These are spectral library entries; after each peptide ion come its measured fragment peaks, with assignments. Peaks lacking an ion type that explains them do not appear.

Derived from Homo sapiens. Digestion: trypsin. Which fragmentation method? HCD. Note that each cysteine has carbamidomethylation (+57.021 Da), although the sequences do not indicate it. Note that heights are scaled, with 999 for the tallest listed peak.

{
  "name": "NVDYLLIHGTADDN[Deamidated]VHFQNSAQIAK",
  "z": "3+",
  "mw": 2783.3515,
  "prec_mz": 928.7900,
  "peak_list": [[101.072, 202, "imm. Q"], [110.072, 877, "imm. H"], [120.081, 317, "imm. F"], [129.102, 999, "y1-H2O"], [130.086, 282, "y1-NH3"], [136.076, 559, "imm. Y"], [147.113, 361, "y1"], [186.123, 569, "a2"], [199.181, 60, "internal LL-CO"], [200.104, 54, "internal AQ"], [201.123, 200, "y2-NH3"], [212.102, 49, "internal GTA-H2O"], [214.119, 435, "b2"], [218.150, 247, "y2"], [227.176, 56, "internal LL"], [230.113, 48, "internal GTA"], [251.151, 55, "internal IH"], [277.155, 62, "internal YL"], [279.097, 95, "internal DY"], [285.134, 154, "internal HF"], [312.117, 64, "b3-NH3"], [329.145, 466, "b3"], [331.232, 82, "y3"], [392.181, 232, "internal DYL"], [464.216, 60, "a4"], [492.209, 200, "b4"], [505.265, 59, "internal DYLL"], [572.300, 145, "y10++"], [588.263, 61, "b5-NH3"], [605.293, 169, "b5"], [718.372, 172, "b6"], [977.462, 166, "y18++"], [1006.529, 207, "y9"], [1143.579, 204, "y10"], [1163.538, 58, "b21++"]]
}
Estimated confidence: 0.99